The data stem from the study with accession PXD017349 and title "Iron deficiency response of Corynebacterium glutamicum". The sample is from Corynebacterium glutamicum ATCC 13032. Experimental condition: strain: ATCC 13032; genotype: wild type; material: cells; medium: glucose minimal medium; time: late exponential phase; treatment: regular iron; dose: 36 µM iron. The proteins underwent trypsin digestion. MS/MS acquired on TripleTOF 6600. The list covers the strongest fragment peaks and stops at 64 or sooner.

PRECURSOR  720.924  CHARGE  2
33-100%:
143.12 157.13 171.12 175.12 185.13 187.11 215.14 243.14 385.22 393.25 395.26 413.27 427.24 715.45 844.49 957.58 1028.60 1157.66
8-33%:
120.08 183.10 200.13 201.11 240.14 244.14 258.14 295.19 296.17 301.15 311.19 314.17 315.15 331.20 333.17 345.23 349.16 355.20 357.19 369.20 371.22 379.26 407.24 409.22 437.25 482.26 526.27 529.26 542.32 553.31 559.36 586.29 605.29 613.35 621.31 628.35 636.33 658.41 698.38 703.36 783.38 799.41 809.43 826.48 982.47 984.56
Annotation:
- 175.12: y1 +R
- 345.23: y3 +AV
- 559.36: y5 +TI
- 658.41: y6 +V
- 715.45: y7 +G
- 844.49: y8 +E
- 957.58: y9 +L
- 1028.60: y10 +A
- 1157.66: y11 +E
- 171.12: b2 +VA
- 542.32: y5-NH3
- 826.48: y8-H2O
- 143.12: a2
- 258.14: int GVT
- 314.17: int ALE
Best candidate: VALEALEGVTIAVR
Conf.: 99%
Modified residues: none
Theoretical neutral mass: 1439.8348 Da
Matched intensity: 37%
Bond coverage: 10 of 13
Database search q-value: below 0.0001
Protein match: Large ribosomal subunit protein bL9 (rplI, Q8NLG1)
Taxon: Corynebacterium glutamicum
Precursor neutral mass: 1439.833 Da
Order not fixed by the main ion series: V1-A2, T10-I11, A12-V13